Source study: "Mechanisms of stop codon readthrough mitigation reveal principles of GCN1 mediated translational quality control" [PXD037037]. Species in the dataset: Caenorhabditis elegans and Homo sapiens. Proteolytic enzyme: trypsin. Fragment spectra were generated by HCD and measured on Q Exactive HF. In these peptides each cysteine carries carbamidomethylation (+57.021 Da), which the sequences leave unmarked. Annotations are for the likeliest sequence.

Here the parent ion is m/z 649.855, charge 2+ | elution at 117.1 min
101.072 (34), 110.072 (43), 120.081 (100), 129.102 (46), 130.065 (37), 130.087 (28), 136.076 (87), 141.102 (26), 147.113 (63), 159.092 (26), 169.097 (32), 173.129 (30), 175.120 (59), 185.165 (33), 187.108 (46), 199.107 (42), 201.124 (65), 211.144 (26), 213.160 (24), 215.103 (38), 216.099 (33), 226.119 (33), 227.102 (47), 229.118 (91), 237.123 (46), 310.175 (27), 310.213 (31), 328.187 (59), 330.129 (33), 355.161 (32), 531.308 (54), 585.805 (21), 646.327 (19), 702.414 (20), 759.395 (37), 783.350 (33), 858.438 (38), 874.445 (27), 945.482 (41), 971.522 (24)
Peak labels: 147.113 = y1 +K, 310.175 = y2 +Y, 858.438 = y7, 971.522 = y8 +L, 229.118 = b2 +ID, 328.187 = b3 +V, 129.102 = y1-H2O, 130.087 = y1-NH3, 201.124 = a2, 120.081 = immonium F, 136.076 = immonium Y
Plausible peptides:
- IDVLVNSTFYK [almost certain, 99%]
Modifications: none; Calculated monoisotopic mass: 1297.6918 Da; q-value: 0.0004; Source protein: PIH1 N-terminal domain-containing protein (CELE_F32D8.4, Q19965); Residues: 98-108; Organism: Caenorhabditis elegans